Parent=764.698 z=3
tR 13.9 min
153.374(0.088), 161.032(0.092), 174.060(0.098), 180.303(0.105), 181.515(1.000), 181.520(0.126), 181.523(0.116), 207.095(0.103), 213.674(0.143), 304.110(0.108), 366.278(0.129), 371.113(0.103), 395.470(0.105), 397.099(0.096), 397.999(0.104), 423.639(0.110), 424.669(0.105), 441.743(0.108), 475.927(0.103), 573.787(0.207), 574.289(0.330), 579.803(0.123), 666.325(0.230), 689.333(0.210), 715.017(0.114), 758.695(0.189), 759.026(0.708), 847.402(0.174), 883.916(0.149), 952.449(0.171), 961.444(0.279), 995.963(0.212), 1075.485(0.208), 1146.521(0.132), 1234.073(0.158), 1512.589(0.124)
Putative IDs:
1) TSLSHGALAGHNANGGGTGAGGGTNR (prob. 90%)
Modifications: none
Theoretical neutral mass: 2291.0751 Da
Matched intensity: 43%
Cleavages seen: 8 of 25
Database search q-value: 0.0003
Species: Chlamydomonas reinhardtii
Precursor neutral mass: 2291.072 Da
Stretches of unproven order: T1-L3, G6-N12, G17-T18, G19-R26
Fragment assignments: y8 = 689.333; y10 = 847.402; y12 = 961.444; y13 = 1075.485; y14 = 1146.521; y21++ = 883.916; y22++ = 952.449; y23++ = 995.963; b12++ = 573.787; b14++ = 666.325; precursor-H2O+++ = 758.695; precursor-NH3+++ = 759.026

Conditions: Source species: Chlamydomonas reinhardtii. The sample: strain: CC-4422 (dhc1b-3, mt+); genotype: dhc1b-3 temperature-sensitive dynein-2 heavy chain mutant; material: cilia; treatment: 34 °C for 10 hours, in situ DSSO cross-linking; medium: Tris-acetate-phosphate (TAP); extract: DSSO cross-linked peptides, size exclusion chromatography fraction; fraction: SEC C4. The protease here was trypsin. The measurements were made on Orbitrap Eclipse.